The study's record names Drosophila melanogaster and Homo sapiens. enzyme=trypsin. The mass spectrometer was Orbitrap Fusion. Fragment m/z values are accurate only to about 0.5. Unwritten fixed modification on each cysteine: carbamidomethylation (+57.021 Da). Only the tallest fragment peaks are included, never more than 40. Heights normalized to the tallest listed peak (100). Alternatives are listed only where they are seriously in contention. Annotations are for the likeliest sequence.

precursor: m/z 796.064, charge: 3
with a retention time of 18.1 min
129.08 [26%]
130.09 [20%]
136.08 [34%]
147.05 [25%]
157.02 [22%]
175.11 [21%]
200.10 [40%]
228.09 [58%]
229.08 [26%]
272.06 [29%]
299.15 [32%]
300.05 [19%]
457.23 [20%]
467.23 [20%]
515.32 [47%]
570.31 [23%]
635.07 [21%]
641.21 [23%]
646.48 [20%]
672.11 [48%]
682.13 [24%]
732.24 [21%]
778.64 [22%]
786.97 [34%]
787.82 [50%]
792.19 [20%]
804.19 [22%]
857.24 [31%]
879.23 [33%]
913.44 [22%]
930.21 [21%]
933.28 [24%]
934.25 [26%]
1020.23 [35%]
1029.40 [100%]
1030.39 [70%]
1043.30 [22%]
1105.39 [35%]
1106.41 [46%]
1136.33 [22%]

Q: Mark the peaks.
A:
* 136.08 = imm Y
* 157.02 = y1-H2O
* 175.11 = y1
* 272.06 = y2
* 515.32 = y9(2+)
* 570.31 = y5
* 641.21 = y6
* 672.11 = y12(2+)
* 792.19 = b14(2+)
* 804.19 = y7
* 913.44 = y17-H2O(2+) or b8-NH3
* 930.21 = b8
* 1029.40 = y9
* 1030.39 = y9 isotope
* 1043.30 = b9
* 1106.41 = b20(2+)

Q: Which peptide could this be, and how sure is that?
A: EREQGTQTIDAQPQYANALPR (0.99)

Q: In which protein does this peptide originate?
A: MSL1 (A8B8F9, Drosophila melanogaster), residues 211 to 231 (other genes whose proteins hold it: 1).